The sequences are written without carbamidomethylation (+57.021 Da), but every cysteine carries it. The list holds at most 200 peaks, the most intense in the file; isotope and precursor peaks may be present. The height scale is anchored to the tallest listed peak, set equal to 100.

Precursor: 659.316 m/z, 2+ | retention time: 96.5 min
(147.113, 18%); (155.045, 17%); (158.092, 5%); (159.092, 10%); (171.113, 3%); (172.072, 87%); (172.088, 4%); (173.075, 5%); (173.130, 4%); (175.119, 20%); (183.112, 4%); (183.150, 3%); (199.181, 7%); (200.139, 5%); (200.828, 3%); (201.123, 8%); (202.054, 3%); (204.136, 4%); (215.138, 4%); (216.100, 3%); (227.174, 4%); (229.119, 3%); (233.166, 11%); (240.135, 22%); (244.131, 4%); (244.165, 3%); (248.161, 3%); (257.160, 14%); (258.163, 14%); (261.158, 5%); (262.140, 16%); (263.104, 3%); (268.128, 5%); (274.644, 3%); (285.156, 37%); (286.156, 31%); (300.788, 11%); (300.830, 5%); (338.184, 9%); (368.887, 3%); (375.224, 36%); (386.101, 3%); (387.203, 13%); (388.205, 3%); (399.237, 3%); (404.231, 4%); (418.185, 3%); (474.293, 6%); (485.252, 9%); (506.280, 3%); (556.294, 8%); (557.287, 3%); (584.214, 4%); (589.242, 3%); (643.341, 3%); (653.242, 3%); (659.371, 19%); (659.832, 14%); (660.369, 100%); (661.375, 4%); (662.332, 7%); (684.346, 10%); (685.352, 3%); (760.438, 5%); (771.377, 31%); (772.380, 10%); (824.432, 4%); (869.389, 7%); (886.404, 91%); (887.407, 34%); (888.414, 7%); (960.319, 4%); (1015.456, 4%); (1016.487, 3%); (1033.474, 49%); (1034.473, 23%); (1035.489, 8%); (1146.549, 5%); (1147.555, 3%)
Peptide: GNLFN(deam)SQAFYR
Posterior probability: 99%
Backbone bonds with an ion: 8 of 10; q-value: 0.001; Organism: Rattus norvegicus; Observed mass: 1316.617 Da
Peak annotations:
y1 175.119
y2 338.184
y3 485.252
y5 684.346
y6 771.377
y7 886.404
y8 1033.474
y9 1146.549
b2 172.072
b3 285.156
y1-NH3 158.092
y8-H2O 1015.456
b2-NH3 155.045
b3-NH3 268.128
a3 257.160
internal SQ 216.100
internal LF-CO 233.166
internal LF 261.158
internal FN(deam) 263.104
b2 13C 173.075
y5 13C 685.352
y6 13C 772.380
y7 13C 887.407
y7 13C2 888.414
y8 13C 1034.473
y9 13C 1147.555

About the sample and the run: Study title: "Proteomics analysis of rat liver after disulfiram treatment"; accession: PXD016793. Sample from Rattus norvegicus. Experimental condition: strain: Sprague-Dawley; material: liver; treatment: none (standard diet alone); dose: 0 mg/kg body weight; medium: standard diet; time: 12 weeks. Digestion protease: trypsin. Run on Q Exactive, fragmented with HCD.